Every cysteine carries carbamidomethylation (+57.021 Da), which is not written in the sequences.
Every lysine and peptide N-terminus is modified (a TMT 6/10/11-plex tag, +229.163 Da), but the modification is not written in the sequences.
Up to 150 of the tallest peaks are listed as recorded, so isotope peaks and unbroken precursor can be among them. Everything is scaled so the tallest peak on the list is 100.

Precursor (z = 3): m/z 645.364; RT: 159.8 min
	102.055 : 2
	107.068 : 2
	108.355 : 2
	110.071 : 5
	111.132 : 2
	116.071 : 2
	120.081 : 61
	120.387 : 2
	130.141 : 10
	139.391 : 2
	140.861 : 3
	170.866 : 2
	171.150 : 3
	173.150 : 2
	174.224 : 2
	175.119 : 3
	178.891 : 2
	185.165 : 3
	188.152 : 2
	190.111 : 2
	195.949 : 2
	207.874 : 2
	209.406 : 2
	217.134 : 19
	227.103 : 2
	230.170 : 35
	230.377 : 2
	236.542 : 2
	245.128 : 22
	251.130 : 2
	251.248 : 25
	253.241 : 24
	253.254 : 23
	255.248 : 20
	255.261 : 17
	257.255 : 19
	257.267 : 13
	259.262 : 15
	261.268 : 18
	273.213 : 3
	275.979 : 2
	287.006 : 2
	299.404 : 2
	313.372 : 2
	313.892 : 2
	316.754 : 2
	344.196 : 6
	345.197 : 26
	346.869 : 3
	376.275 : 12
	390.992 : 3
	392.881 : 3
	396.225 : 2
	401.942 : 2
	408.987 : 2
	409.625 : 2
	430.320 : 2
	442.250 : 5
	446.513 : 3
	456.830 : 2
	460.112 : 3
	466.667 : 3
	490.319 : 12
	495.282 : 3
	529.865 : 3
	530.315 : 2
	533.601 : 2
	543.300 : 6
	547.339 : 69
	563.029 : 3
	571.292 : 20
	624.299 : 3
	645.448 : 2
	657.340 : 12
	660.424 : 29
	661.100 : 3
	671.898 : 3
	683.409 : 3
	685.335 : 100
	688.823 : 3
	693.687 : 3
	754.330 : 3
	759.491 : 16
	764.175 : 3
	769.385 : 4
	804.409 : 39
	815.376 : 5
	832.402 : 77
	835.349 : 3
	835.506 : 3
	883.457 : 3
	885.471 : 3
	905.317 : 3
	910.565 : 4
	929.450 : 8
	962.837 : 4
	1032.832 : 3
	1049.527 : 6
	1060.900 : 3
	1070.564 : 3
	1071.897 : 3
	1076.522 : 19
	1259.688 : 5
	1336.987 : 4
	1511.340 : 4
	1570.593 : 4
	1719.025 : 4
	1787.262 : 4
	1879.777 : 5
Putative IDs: {"DPENFPFVVIGNK": "confident, 99%"}
Modifications: only the fixed ones
Monoisotopic mass: 1933.0715 Da
Protein: Ras-related protein Rab-7A (MGAL_10B050354, A0A8B6GX49)
Position in protein: 114-126
Stretches of unproven order: none
What each peak is:
Imm-E 102.055
Imm-F 120.081
reporter 130.141
int FP-CO 217.134
int PE 227.103
tag ion 230.170
int FP 245.128
int PFV 344.196
b1+ 345.197
y1+ 376.275
b2+ 442.250
y2+ 490.319
y3-NH3+ 530.315
a3+ 543.300
y3+ 547.339
b3+ 571.292
a4+ 657.340
y4+ 660.424
b4+ 685.335
y5+ 759.491
a5+ 804.409
b5-NH3+ 815.376
b5+ 832.402
b6+ 929.450
b7+ 1076.522

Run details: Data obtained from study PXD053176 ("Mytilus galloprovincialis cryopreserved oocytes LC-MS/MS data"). The analysed material came from Mytilus galloprovincialis. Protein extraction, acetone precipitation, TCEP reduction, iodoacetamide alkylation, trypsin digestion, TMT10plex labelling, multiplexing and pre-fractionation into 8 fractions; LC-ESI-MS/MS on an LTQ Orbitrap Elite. Sample conditions: material: oocytes; multiplexed conditions: seawater control, DMSO 1.5 M, ethylene glycol 1.5 M, each cryoprotectant with flash freezing or monitored slow freezing; fraction: 6. The proteins were cleaved with trypsin. The instrument was LTQ Orbitrap Elite.